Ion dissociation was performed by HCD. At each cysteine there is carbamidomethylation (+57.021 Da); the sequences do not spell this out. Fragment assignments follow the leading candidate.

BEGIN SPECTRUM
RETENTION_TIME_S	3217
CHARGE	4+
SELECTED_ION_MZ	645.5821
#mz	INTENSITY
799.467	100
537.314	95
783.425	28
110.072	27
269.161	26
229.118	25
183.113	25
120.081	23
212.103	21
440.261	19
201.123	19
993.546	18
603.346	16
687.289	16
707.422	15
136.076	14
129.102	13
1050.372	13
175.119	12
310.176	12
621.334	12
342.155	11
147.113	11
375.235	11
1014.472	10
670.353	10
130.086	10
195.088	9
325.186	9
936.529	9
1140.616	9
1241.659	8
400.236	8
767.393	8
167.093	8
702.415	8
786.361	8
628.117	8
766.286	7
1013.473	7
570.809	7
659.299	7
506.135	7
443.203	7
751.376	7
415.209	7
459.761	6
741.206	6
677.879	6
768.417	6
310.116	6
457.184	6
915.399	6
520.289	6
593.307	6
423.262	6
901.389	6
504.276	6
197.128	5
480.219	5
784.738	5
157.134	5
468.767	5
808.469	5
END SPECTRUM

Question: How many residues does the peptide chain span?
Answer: It contains 23 residues.

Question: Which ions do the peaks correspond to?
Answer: 110.072 (immonium H) | 120.081 (immonium F) | 167.093 (internal GH-CO) | 175.119 (y1) | 195.088 (internal GH) | 197.128 (internal VP) | 201.123 (a2) | 212.103 (internal PN) | 229.118 (b2) | 310.116 (internal DGH) | 310.176 (b3-H2O) | 325.186 (internal PNI) | 342.155 (internal GHF) | 375.235 (y3) | 400.236 (y7^2) | 443.203 (internal TFGH) | 457.184 (internal DGHF) | 459.761 (y8-H2O^2) | 468.767 (y8^2) | 504.276 (y4) | 570.809 (y10^2) | 603.346 (y5) | 621.334 (y11^2) | 677.879 (y12^2) | 702.415 (y6) | 751.376 (y20^3) | 783.425 (y14^2) | 799.467 (y7) | 915.399 (b8) | 936.529 (y8) | 993.546 (y9) | 1014.472 (b9) | 1140.616 (y10) | 1241.659 (y11)

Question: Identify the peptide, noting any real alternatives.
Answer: LDVMDGHFVPNITFGHPVVESLR, almost certain, 99%

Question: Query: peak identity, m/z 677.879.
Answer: The identity of the m/z 677.879 peak is y12^2: the last 12 residues (ITFGHPVVESLR), charge 2+.

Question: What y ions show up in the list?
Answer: y1, y3, y4, y5, y6, y7, y8, y9, y10, y11, y12, y14 and y20.